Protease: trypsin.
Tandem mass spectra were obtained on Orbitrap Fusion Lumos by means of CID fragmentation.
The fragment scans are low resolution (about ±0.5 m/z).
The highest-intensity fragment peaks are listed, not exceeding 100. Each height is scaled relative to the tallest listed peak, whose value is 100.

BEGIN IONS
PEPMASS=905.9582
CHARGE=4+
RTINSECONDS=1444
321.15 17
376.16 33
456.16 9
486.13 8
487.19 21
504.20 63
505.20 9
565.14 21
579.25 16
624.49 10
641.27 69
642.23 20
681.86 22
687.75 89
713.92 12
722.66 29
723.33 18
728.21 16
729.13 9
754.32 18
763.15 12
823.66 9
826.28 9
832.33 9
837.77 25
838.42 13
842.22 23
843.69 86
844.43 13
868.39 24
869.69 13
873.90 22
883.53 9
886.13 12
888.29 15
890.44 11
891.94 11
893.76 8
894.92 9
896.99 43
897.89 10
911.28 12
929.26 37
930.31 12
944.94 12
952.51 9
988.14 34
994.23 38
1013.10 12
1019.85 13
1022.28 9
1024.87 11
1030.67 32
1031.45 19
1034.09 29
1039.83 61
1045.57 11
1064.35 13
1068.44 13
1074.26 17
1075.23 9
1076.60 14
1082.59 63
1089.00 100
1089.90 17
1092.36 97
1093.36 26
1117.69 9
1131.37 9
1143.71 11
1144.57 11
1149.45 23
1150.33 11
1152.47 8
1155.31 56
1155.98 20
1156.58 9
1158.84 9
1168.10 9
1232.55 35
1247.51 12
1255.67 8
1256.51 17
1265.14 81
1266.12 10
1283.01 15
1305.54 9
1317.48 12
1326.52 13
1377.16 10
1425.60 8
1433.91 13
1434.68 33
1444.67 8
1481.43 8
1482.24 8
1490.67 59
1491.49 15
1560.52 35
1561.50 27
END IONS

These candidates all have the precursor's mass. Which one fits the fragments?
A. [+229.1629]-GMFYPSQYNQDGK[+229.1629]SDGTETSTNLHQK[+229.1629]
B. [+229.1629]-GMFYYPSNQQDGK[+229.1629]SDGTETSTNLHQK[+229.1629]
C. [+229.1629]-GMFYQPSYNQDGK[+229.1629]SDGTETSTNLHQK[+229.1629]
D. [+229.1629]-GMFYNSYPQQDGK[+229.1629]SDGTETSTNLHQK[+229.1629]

[+229.1629]-GMFYNSYPQQDGK[+229.1629]SDGTETSTNLHQK[+229.1629], listed as D. b and y ions with a match: 32 for A, 34 for B, 33 for C and 38 for D.

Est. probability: 99%
Ion assignments:
ion	m/z
y3++	321.15
y1	376.16
y2-NH3	487.19
y2	504.20
y2 isotope	505.20
b3	565.14
y8++	579.25
y3	641.27
y3 isotope	642.23
y15+++	687.75
b4	728.21
b4 isotope	729.13
y4	754.32
b5	842.22
y19+++	843.69
y5	868.39
b6-H2O	911.28
b6	929.26
b6 isotope	930.31
b13++	988.14
b24+++	1039.83
a7	1064.35
b25+++	1082.59
b15++ or y16++	1089.00
b7	1092.36
b7 isotope	1093.36
b16++	1117.69
y17++	1152.47
b17++	1168.10
b18++	1232.55
y19++	1265.14
b19++	1283.01
b9	1317.48
b20++	1326.52
b21++	1377.16
y11	1444.67
b23-H2O++	1481.43
b23++	1490.67
b11	1560.52
b11 isotope	1561.50